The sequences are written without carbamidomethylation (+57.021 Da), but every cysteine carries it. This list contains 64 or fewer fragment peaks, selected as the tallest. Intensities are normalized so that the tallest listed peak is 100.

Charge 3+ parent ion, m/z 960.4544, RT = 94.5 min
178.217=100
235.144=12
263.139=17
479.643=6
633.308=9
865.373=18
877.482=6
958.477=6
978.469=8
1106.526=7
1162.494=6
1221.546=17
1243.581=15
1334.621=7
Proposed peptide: VYMPCLYVYNK[GG]IDQISMEEVDR
Reliability: 90%
Theoretical neutral mass: 2878.3340 Da | Intensity explained: 47% | From protein: Developmentally-regulated GTP-binding protein 2 (DRG2, P55039) | Order taken from the database: V1-Y2, P4-K11, S16-R22
Matched peaks: a2 (235.144) | b2 (263.139) | int PCLYV (633.308) | y7 (865.373) | y8 (978.469) | y9 (1106.526) | y10 (1221.546) | y19^2 (1243.581) | y11 (1334.621)

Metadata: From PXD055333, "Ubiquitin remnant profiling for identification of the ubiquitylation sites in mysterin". Organism of origin: Homo sapiens. Sample details: strain: HEK293T; material: cells; genotype: mysterin RING finger mutant (H4014N) overexpression; extract: K-ε-GG ubiquitin remnant peptide enrichment. The enzyme used for digestion was trypsin. Data were collected with HCD fragmentation on Orbitrap Fusion Lumos.